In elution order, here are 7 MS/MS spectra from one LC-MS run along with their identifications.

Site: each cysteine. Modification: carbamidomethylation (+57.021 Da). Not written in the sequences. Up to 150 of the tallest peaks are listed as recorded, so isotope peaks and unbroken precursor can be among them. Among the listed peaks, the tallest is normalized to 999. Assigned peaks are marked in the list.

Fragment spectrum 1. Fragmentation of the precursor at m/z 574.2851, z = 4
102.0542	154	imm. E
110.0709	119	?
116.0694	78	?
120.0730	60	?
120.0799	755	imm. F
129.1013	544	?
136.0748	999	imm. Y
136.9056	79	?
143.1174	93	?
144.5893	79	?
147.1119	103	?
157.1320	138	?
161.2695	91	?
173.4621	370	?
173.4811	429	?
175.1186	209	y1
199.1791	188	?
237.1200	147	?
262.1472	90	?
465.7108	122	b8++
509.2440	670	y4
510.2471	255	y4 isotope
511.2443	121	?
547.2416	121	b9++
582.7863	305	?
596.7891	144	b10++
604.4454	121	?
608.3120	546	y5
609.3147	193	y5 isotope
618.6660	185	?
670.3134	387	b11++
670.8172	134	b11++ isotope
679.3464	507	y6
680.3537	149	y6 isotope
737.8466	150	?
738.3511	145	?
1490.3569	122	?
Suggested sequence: GSKEEQRDYVFYLAVGNYR [0.90]
Molecular formula: C103H152N28O32 | Backbone bonds with an ion: 8 of 18 | Protein match: Mitochondrial fission 1 protein (FIS1, Q9Y3D6)

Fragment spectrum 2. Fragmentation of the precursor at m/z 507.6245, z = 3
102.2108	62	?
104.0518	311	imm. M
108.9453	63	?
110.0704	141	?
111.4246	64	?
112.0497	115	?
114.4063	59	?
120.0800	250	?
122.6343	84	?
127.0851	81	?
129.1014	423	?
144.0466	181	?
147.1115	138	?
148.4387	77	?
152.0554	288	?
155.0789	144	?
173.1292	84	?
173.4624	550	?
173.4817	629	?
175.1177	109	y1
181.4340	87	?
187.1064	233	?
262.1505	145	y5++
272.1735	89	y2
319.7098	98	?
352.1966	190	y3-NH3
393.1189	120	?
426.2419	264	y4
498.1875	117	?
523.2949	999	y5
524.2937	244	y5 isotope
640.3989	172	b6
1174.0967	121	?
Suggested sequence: DAKLVLLNMPGPPR [0.90]
Molecular formula: C68H117N19O18S | Backbone bonds with an ion: 5 of 13 | Protein match: Solute carrier family 12 member 5 (SLC12A5, Q9H2X9)

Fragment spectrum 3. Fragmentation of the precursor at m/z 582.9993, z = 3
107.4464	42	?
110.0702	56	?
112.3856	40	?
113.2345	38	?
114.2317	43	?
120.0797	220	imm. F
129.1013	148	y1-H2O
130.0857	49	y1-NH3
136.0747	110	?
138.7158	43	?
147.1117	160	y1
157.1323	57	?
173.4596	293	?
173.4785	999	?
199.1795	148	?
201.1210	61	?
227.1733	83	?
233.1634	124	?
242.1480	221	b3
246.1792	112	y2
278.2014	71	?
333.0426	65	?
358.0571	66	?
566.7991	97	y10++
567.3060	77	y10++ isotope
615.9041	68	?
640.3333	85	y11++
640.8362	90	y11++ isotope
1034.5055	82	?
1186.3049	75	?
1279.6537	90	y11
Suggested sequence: AGLILFGNDDKMLLVK [0.90]
Molecular formula: C80H135N19O22S | Backbone bonds with an ion: 5 of 15 | Protein match: Cytosolic 10-formyltetrahydrofolate dehydrogenase (ALDH1L1, O75891)

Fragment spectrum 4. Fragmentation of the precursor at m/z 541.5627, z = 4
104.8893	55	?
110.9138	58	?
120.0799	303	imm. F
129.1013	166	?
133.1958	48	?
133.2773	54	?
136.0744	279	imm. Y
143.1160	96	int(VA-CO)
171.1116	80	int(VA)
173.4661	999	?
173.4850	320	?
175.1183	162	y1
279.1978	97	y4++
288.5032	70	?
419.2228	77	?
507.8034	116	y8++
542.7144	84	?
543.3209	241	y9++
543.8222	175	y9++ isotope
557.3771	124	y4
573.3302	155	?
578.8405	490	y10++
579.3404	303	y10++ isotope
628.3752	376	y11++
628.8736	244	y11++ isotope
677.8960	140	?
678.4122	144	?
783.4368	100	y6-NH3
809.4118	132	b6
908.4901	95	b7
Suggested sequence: LKQEYFVVAATLQDIIRR [0.90]
Molecular formula: C99H163N27O27 | Backbone bonds with an ion: 7 of 17

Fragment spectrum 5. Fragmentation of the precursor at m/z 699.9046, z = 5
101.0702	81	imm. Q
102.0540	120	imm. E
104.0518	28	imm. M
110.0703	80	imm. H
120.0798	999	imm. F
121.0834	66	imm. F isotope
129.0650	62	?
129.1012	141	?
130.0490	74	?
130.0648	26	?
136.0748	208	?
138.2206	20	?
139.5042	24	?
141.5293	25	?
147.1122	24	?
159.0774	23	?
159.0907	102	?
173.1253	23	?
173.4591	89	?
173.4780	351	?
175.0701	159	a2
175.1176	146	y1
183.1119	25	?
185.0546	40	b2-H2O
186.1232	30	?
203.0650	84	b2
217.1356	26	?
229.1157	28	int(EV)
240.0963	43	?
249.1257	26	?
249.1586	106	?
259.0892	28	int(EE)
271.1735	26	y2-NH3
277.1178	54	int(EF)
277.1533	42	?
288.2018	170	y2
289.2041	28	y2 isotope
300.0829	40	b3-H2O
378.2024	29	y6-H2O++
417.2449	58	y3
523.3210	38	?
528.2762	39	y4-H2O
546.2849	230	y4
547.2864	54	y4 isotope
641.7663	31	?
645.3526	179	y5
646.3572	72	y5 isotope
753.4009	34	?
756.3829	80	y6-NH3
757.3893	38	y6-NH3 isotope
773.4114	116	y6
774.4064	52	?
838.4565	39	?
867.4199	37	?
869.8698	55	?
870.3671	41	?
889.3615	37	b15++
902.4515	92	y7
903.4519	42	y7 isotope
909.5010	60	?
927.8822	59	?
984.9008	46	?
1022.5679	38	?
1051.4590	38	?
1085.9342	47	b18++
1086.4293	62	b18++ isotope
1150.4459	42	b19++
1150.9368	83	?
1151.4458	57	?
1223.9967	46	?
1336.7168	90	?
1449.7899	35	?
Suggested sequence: DSDDEEEVVHVDRDHFMDEFFEQVEEIR [0.90]
Molecular formula: C149H215N39O57S | Backbone bonds with an ion: 11 of 27 | Protein match: Syntaxin-1B (STX1B, P61266)

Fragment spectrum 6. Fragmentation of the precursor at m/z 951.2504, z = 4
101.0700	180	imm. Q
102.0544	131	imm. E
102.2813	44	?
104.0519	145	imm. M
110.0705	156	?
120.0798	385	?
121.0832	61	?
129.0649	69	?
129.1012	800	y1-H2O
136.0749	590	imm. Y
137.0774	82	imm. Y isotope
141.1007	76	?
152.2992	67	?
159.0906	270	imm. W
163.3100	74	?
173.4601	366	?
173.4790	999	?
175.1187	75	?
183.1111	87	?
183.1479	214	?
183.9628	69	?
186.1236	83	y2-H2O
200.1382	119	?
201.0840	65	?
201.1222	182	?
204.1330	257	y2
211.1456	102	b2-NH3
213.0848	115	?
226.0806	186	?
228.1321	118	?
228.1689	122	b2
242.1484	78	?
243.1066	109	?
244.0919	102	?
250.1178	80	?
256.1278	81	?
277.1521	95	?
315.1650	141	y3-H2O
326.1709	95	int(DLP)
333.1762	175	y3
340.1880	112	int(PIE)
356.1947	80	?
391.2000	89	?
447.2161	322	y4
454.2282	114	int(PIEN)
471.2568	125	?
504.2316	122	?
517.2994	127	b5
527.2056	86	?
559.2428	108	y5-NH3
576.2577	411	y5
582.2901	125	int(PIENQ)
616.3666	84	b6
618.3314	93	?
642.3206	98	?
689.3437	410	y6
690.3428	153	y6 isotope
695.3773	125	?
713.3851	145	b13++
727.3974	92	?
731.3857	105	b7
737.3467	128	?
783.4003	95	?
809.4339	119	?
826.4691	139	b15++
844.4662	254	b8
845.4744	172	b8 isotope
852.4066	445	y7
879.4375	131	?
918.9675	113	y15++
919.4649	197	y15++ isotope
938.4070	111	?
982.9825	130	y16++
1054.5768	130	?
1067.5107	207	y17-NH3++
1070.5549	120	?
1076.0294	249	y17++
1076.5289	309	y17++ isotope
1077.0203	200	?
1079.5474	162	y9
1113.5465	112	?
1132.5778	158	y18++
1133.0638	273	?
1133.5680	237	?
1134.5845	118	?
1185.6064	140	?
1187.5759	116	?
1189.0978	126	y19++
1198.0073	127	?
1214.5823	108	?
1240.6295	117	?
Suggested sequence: VKTSTVDLPIENQLLWQIDREMLNLYIENEGK [0.99]
Molecular formula: C169H273N43O54S | Backbone bonds with an ion: 17 of 31 | Protein match: Heat shock 70 kDa protein 4 (HSPA4, P34932)

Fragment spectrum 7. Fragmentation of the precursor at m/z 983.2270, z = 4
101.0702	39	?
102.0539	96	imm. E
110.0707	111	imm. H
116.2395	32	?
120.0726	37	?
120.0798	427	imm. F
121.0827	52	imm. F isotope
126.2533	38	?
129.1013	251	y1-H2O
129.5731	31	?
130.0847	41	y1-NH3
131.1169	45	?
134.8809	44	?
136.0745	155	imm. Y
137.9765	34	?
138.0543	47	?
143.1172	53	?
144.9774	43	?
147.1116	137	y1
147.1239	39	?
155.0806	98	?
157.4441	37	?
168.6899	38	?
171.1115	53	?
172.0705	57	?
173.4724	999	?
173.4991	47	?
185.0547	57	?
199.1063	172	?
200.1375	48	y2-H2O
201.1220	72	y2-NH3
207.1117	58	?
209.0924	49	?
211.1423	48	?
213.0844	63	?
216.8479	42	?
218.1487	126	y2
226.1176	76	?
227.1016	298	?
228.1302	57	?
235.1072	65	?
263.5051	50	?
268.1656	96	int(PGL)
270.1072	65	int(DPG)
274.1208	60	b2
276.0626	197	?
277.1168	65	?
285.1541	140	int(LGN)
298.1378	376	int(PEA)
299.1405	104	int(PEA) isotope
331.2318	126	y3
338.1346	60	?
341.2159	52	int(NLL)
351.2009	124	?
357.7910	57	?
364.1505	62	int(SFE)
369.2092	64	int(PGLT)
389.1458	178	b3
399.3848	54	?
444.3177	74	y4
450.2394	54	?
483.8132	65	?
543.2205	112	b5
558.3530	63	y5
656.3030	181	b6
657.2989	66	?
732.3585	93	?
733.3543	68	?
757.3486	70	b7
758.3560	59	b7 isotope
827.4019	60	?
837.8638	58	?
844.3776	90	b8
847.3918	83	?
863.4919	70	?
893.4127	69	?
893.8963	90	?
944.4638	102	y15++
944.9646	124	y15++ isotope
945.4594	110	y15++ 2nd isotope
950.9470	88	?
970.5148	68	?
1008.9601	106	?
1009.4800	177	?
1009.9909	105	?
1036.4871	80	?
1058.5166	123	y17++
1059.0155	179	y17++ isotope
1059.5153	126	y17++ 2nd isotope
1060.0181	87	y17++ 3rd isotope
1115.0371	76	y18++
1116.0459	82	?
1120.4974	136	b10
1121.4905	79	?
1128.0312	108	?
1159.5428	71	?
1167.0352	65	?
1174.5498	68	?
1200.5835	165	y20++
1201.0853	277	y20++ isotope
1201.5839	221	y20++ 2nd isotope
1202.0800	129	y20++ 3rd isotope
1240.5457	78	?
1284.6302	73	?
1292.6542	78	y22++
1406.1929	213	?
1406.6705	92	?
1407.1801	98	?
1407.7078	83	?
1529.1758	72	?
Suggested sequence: ICDPGLTSFEPEALGNLVEGMDFHRFYFENLLAK [0.90]
Molecular formula: C179H265N43O53S2 | Backbone bonds with an ion: 17 of 33 | Protein match: Calcium/calmodulin-dependent protein kinase type II subunit beta (CAMK2B, Q13554)

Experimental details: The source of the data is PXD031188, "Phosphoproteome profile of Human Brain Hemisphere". The sample was obtained from Homo sapiens. Phosphoproteome map of neuroanatomical regions of the human brain, comparing left and right hemispheres and regions. Tissue from each region and hemisphere was phospho-enriched and analysed by label-free LC-MS/MS. Conditions of this sample: material: brain, cerebellar vermis; hemisphere: left; extract: TiO2 phosphopeptide enrichment. Cleavage enzyme: trypsin. Fragmentation was carried out by HCD, with Orbitrap Fusion as the instrument.